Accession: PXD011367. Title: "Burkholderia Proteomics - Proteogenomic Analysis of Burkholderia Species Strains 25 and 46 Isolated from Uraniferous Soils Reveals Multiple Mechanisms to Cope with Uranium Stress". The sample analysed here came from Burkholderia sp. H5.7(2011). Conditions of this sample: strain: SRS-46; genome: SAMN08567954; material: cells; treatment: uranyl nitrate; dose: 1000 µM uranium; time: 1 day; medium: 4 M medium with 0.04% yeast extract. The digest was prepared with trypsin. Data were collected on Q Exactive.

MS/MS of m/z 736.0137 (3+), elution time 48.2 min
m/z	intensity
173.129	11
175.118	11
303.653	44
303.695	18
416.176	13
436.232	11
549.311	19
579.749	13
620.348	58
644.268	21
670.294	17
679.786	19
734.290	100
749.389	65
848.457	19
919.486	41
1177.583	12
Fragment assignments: 734.290: b6; 749.389: y6; 620.348: y5; 919.486: y8; 644.268: b11++; 679.786: b12++; 549.311: y4; 848.457: y7; 670.294: b6-CH4SO; 579.749: b10++; 416.176: b7++; 1177.583: y10; 436.232: y3; 175.118: y1
Peptide call: M[+15.9949]M[+15.9949]RPGEPPTEEAVEALFNR [0.98]
Calculated monoisotopic mass: 2205.0194 Da
Matched intensity: 85%
Bond coverage: 11 of 18
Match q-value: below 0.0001
Precursor neutral mass: 2205.019 Da
Order not shown by the fragments: M1-E6, P8-T9, F17-N18